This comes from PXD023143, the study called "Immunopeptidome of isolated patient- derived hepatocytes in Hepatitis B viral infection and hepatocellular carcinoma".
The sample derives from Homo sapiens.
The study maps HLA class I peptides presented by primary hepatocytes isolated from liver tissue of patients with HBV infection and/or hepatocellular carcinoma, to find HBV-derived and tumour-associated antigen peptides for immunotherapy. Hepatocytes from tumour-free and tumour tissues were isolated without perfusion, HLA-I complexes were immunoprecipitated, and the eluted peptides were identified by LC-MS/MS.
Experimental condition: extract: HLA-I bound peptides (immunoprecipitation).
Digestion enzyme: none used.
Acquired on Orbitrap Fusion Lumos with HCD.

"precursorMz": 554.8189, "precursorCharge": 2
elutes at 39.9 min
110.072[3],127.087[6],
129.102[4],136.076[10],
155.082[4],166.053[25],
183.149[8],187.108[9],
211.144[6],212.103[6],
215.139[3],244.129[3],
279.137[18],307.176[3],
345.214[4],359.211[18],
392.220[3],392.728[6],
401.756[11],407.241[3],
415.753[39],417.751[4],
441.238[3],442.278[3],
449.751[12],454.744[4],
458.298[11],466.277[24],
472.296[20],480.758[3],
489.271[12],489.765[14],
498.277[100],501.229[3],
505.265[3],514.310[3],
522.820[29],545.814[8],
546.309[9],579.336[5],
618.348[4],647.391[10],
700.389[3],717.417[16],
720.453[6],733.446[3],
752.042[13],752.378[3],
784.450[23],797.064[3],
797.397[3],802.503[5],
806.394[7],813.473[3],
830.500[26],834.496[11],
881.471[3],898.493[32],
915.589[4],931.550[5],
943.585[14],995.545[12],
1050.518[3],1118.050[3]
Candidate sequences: {"LPNHRVLIM(+15.99)": "secure"}
Formula: C49H85N15O12S | Error: +0.9 ppm | Bond coverage: 8 of 8 | Stretches of unproven order: none
Fragment assignments:
110.072[3] (imm. H),127.087[6] (n/a),
129.102[4] (n/a),136.076[10] (n/a),
155.082[4] (n/a),166.053[25] (y1),
183.149[8] (a2),187.108[9] (n/a),
211.144[6] (b2),212.103[6] (internal-PN),
215.139[3] (y2-CH4SO),244.129[3] (n/a),
279.137[18] (y2),307.176[3] (b3-H2O),
345.214[4] (n/a),359.211[18] (b6 2+),
392.220[3] (y3),392.728[6] (y6 2+),
401.756[11] (n/a),407.241[3] (b7-NH3 2+),
415.753[39] (b7 2+),417.751[4] (y7-CH4SO 2+),
441.238[3] (y7-NH3 2+),442.278[3] (n/a),
449.751[12] (y7 2+),454.744[4] (n/a),
458.298[11] (n/a),466.277[24] (y8-CH4SO 2+),
472.296[20] (b8 2+),480.758[3] (n/a),
489.271[12] (n/a),489.765[14] (y8-NH3 2+),
498.277[100] (y8 2+),501.229[3] (n/a),
505.265[3] (internal-PNHR),514.310[3] (n/a),
522.820[29] (parent-CH4SO 2+),545.814[8] (parent-H2O 2+),
546.309[9] (parent-NH3 2+),579.336[5] (n/a),
618.348[4] (b5),647.391[10] (y5),
700.389[3] (b6-NH3),717.417[16] (b6),
720.453[6] (y6-CH4SO),733.446[3] (n/a),
752.042[13] (n/a),752.378[3] (n/a),
784.450[23] (y6),797.064[3] (n/a),
797.397[3] (n/a),802.503[5] (a7),
806.394[7] (n/a),813.473[3] (b7-NH3),
830.500[26] (b7),834.496[11] (y7-CH4SO),
881.471[3] (y7-NH3),898.493[32] (y7),
915.589[4] (a8),931.550[5] (y8-CH4SO),
943.585[14] (b8),995.545[12] (y8),
1050.518[3] (n/a),1118.050[3] (n/a)